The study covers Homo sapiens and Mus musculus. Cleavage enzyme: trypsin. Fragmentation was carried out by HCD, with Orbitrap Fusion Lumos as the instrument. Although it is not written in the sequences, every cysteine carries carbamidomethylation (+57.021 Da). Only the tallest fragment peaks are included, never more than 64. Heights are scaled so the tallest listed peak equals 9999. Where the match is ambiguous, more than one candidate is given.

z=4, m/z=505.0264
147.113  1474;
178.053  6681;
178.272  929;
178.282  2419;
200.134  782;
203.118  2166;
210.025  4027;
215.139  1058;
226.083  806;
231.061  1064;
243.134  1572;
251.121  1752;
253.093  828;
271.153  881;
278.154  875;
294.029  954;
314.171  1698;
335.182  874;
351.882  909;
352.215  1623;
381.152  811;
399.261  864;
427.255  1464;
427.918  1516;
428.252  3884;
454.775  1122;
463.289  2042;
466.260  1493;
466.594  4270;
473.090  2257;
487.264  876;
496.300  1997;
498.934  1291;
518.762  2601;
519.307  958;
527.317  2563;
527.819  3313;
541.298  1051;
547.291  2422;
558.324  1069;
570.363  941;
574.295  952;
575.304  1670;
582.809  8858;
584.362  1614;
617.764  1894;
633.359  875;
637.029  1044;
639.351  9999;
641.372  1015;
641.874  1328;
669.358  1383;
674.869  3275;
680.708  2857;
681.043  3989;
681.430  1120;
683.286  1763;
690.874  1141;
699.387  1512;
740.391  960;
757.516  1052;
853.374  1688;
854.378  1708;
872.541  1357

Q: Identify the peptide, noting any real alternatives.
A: IEAINQAIANEYEVRRK [99%]

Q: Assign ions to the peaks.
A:
| m/z | ion |
|---|---|
| 147.113 | y1 |
| 215.139 | a2 |
| 243.134 | b2 |
| 314.171 | b3 |
| 399.261 | a4 |
| 427.255 | b4 |
| 541.298 | b5 |
| 547.291 | y8(2+) |
| 574.295 | y9-NH3(2+) |
| 582.809 | y9(2+) |
| 639.351 | y10(2+) |
| 669.358 | b6 |
| 674.869 | y11(2+) |
| 740.391 | b7 |